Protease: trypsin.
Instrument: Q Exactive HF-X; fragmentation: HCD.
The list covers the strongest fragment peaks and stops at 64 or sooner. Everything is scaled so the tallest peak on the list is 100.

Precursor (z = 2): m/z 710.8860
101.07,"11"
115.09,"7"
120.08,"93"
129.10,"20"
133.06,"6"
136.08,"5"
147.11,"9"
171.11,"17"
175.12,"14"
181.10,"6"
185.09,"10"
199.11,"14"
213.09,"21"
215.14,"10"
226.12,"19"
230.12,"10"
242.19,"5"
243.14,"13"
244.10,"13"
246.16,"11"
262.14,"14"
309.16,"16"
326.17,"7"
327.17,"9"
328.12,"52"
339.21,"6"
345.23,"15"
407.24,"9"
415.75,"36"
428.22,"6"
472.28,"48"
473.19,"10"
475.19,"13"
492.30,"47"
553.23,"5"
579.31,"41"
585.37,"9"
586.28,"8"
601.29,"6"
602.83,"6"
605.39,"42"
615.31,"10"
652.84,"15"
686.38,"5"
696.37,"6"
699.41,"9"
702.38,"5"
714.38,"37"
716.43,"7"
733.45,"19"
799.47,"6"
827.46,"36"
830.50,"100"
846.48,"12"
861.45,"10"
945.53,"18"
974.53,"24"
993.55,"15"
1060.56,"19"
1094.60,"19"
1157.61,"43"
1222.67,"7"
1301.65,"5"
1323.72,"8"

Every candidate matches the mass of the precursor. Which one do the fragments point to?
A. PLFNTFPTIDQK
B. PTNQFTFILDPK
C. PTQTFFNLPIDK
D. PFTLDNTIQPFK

Select C (PTQTFFNLPIDK).

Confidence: near certain, 99%
Identified fragments: y1 147.11 | y2 262.14 | y4 472.28 | y5 585.37 | y6 699.41 | y7 846.48 | y8 993.55 | y9 1094.60 | y10 1222.67 | y11 1323.72 | b2 199.11 | b3 327.17 | b4 428.22 | y1-H2O 129.10 | y10-H2O²⁺ 602.83 | b2-H2O 181.10 | b3-H2O 309.16 | a2 171.11 | prec-NH3²⁺ 702.38 | PID internal 326.17 | immonium Q 101.07 | immonium F 120.08